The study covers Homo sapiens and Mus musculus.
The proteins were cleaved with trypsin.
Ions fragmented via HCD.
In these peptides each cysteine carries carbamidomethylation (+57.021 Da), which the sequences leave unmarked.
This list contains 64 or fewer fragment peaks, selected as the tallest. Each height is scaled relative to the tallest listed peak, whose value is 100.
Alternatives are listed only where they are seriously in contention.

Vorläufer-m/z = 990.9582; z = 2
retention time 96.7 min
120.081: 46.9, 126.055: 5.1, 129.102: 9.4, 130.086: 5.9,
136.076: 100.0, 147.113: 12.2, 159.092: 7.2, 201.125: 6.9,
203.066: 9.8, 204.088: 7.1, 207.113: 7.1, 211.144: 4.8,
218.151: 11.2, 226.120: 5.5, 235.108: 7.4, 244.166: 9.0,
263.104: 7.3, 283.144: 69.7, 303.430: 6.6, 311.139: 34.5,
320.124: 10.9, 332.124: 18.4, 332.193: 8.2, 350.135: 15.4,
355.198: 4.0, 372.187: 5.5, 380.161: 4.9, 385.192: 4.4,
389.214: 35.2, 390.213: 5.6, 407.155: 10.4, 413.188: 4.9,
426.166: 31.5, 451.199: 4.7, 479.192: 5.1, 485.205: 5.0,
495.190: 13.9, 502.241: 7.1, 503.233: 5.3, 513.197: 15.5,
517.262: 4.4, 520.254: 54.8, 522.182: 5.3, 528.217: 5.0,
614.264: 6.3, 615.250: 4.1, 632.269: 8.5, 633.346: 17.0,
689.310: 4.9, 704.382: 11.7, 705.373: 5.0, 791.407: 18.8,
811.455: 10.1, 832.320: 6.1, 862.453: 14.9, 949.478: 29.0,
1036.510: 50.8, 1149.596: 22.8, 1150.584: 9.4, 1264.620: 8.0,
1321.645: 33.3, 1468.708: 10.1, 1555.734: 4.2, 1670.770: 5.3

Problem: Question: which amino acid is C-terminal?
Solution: K = lysine.

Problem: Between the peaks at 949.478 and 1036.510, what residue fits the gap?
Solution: The gap equals 87.032 and corresponds to serine (S), which has a residue mass of 87.032.

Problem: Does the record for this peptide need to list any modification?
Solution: No, none.

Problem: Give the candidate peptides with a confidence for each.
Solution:
1) YFDSFGDLSSASAIMGNAK	very strong, 99%

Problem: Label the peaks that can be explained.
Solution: 120.081 F immonium, 129.102 y1-H2O, 130.086 y1-NH3, 136.076 Y immonium, 147.113 y1, 201.125 y2-NH3, 203.066 int. DS, 207.113 int. SF-CO, 218.151 y2, 235.108 int. SF, 263.104 int. FD, 283.144 a2, 311.139 b2, 320.124 int. FGD, 332.124 int. FDS-H2O, 332.193 y3, 350.135 int. FDS, 372.187 y4-NH3, 389.214 y4, 407.155 int. DSFG, 426.166 b3, 485.205 a4, 495.190 b4-H2O, 503.233 y5-NH3, 513.197 b4, 520.254 y5, 633.346 y6, 704.382 y7, 791.407 y8, 832.320 b7, 862.453 y9, 949.478 y10, 1036.510 y11, 1149.596 y12, 1264.620 y13, 1321.645 y14, 1468.708 y15, 1555.734 y16, 1670.770 y17

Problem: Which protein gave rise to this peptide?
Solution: Hemoglobin subunit beta-1 (Hbb-b1, P02088, Mus musculus), residues 42 to 60 (not unique: other genes encoding it, 3).

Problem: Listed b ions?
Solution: b2, b3, b4 and b7.

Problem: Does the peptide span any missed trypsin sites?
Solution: Zero.

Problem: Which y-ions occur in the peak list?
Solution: y1, y2, y3, y4, y5, y6, y7, y8, y9, y10, y11, y12, y13, y14, y15, y16 and y17.